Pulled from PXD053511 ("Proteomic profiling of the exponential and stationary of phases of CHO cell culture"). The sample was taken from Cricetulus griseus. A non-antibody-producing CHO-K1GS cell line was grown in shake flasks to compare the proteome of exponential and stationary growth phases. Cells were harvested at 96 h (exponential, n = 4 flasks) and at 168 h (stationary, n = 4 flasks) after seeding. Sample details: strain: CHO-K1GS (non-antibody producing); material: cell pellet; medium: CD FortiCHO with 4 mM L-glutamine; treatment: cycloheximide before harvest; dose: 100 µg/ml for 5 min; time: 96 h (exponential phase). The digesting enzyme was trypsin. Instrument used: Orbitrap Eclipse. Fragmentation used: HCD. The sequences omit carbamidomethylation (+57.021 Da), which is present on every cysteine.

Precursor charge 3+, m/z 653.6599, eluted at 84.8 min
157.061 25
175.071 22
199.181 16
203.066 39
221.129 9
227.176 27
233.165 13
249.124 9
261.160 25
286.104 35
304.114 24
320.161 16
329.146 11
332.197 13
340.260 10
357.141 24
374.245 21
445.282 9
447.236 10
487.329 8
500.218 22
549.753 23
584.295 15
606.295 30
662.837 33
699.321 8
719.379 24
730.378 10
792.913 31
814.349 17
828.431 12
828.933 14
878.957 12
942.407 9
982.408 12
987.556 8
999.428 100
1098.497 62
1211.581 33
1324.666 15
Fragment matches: 447.236: y3 +NWK; 584.295: y4 +H; 699.321: y5 +D; 814.349: y6 +D; 942.407: y7 +Q; 999.428: y8 +G; 500.218: y8 2+; 1098.497: y9 +V; 549.753: y9 2+; 1211.581: y10 +L; 606.295: y10 2+; 1324.666: y11 +L; 662.837: y11 2+; 719.379: y12 2+ +L; 792.913: y13 2+ +F; 828.431: y14 2+ +A; 878.957: y15 2+ +T; 203.066: b2 +SD; 304.114: b3 +T; 982.408: y8-NH3; 286.104: b3-H2O; 357.141: b4-H2O; 730.378: b7-H2O; 175.071: a2; 199.181: int(LL-CO); 227.176: int(LL); 233.165: int(FL-CO); 261.160: int(FL); 320.161: int(TAF); 332.197: int(AFL); 340.260: int(LLL); 374.245: int(FLL); 445.282: int(AFLL); 487.329: int(FLLL); 828.933: y14 2+ M+1
Candidates:
#1 SDTAFLLLVGQDDHNWK: very high
Elemental formula: C88H131N23O28 | Monoisotopic mass: 1957.9534 Da | Precursor mass error: +2.3 ppm | Bonds covered: 13 of 16 | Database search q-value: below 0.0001 | Precursor neutral mass: 1957.958 Da